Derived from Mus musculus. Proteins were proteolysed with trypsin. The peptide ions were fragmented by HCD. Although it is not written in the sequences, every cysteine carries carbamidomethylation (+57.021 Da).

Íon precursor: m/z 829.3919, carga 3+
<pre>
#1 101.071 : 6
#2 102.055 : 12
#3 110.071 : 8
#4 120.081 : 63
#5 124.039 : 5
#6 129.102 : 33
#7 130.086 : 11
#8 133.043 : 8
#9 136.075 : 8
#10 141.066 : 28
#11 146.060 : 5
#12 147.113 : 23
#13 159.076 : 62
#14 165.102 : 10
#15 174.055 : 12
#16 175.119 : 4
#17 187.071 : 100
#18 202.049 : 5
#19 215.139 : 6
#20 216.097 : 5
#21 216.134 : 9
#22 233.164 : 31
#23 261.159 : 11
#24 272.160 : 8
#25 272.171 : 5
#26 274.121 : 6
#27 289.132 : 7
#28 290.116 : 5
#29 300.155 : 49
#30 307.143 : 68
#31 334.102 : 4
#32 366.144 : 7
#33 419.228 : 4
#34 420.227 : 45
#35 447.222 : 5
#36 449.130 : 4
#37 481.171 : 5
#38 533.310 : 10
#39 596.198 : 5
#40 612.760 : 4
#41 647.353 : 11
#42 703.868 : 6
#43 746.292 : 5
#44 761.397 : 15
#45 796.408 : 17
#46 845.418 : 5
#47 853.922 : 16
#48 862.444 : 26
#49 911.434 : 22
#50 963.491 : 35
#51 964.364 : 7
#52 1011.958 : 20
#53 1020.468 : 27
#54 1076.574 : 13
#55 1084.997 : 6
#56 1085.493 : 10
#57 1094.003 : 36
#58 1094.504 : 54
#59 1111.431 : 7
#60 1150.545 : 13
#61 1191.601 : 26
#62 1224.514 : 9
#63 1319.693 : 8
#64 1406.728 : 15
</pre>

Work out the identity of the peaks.
101.071 Q immonium, 102.055 E immonium, 120.081 F immonium, 129.102 y(1)-H2O, 130.086 y(1)-NH3, 133.043 C(cam) immonium, 147.113 y(1), 159.076 a(2), 187.071 b(2), 215.139 int LT, 216.097 int QS, 216.134 int SK, 233.164 int LF-CO, 261.159 int LF, 272.160 a(3), 274.121 int LC, 289.132 y(2)-H2O, 290.116 y(2)-NH3, 300.155 b(3), 307.143 y(2), 334.102 int W[Dioxidation]D, 366.144 int FW[Dioxidation], 419.228 a(4), 420.227 y(3), 447.222 b(4), 449.130 int W[Dioxidation]DD, 481.171 int FW[Dioxidation]D, 533.310 y(4), 596.198 int FW[Dioxidation]DD, 647.353 y(5), 703.868 y(12)^2, 761.397 y(6), 796.408 y(14)^2, 845.418 y(7)-NH3, 853.922 y(15)^2, 862.444 y(7), 911.434 y(16)^2, 963.491 y(8), 1011.958 y(17)-NH3^2, 1020.468 y(17)^2, 1076.574 y(9), 1084.997 y(18)-H2O^2, 1085.493 y(18)-NH3^2, 1094.003 y(18)^2, 1094.504 y(18)^2 iso1, 1150.545 y(19)^2, 1191.601 y(10), 1319.693 y(11), 1406.728 y(12)

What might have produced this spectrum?
GELFW[Dioxidation]DDGQSKDLTTNNILCK, very likely

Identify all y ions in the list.
y1, y2, y3, y4, y5, y6, y7, y8, y9, y10, y11, y12, y14, y15, y16, y17, y18 and y19.

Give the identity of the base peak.
m/z 187.071 is labelled b(2), which refers to the first 2 residues (GE), charge 1+.